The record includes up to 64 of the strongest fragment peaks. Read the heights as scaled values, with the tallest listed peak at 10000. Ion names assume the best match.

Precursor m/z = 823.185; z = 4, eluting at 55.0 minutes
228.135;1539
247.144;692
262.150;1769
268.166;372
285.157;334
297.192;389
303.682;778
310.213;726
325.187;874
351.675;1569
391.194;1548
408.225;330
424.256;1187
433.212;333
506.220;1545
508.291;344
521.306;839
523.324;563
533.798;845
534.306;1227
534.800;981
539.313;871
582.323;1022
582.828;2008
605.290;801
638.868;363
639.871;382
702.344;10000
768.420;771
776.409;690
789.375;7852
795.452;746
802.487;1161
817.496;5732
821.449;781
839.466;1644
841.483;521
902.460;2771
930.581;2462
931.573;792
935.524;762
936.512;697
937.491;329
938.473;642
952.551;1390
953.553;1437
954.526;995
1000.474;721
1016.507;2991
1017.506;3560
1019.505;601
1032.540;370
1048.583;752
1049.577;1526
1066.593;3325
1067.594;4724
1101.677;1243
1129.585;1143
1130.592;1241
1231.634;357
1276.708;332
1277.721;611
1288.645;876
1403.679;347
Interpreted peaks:
262.150	y2+
391.194	y3+
506.220	y4+
605.290	y5+
702.344	y6+
351.675	y6++
789.375	y7+
902.460	y8+
1016.507	y9+
1129.585	y10+
268.166	b3+
325.187	b4+
539.313	b6+
768.420	b8+
839.466	b9+
952.551	b10+
1066.593	b11+
408.225	b5-H2O+
521.306	b6-H2O+
821.449	b9-H2O+
935.524	b10-NH3+
1048.583	b11-H2O+
1049.577	b11-NH3+
297.192	a4+
228.135	internal IN
285.157	internal NVA
310.213	internal PLV
424.256	internal NPLV
523.324	internal PLVNV
953.553	b10+ iso1
1017.506	y9+ iso1
1130.592	y10+ iso1
Sequences that fit:
1. GPLGTITQAINPLVNVANNDGTLNLSPVDESR 99%
Chemical formula: C140H233N41O50; Calculated monoisotopic mass: 3288.6950 Da; Bond coverage: 16 of 31; Protein match: Large ribosomal subunit protein uL6 (rplF, A0AA88Z7M0); Location: 27-58

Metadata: Organism(s): Burkholderia sp. H5.7(2011). Sample details: strain: SRS-46; genome: SAMN08567954; material: cells; treatment: uranyl nitrate; dose: 1000 µM uranium; time: 1 day; medium: 4 M medium with 0.04% yeast extract. Proteolysis was carried out with trypsin. Instrument: Q Exactive.